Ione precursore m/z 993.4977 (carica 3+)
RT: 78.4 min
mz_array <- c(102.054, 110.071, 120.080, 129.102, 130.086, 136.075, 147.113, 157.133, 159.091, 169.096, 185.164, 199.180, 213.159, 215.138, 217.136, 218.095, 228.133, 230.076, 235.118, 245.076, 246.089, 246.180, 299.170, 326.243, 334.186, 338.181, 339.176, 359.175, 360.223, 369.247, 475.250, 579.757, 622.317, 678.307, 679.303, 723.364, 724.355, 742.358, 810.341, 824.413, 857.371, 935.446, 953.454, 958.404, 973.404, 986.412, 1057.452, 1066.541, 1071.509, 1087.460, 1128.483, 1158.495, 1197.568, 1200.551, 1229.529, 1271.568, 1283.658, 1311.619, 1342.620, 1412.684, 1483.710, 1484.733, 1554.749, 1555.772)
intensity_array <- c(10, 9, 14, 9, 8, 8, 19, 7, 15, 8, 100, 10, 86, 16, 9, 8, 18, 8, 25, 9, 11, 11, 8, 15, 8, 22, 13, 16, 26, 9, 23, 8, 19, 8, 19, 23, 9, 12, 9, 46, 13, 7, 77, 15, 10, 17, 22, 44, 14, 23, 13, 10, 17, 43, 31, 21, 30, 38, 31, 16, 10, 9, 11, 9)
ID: VIITPHVGSYTDEAALNMIETTFDNVK
Assignment confidence: secure, 99%
Elemental formula: C132H208N32O44S
Precursor error: -1.0 ppm
Cleavages seen: 15 of 26
Peak labels:
a2 185.16
b2 213.16
y8 953.45
y7 824.41
y9 1066.54
y11 1311.62
b12 1283.66
y3 360.22
int(PH) 235.12
y6 723.36
y4 475.25
y5 622.32
y1 147.11
int(LN) 228.13
y10 1197.57
b13 1412.68
int(IT) 215.14
int(LNM) 359.18
b3 326.24
immonium F 120.08
int(NM) 246.09
y2 246.18
immonium E 102.05
y1-H2O 129.10
int(DE) 245.08
immonium H 110.07
immonium Y 136.08
int(DN) 230.08
y1-NH3 130.09
int(ALN) 299.17
int(PHV) 334.19
int(NM-CO) 218.10
y8-H2O 935.45

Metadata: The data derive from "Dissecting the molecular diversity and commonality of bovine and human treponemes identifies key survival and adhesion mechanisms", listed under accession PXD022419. Recorded for this sample: material: cell pellet. Peptides were generated by digestion with trypsin. Data were collected on Q Exactive.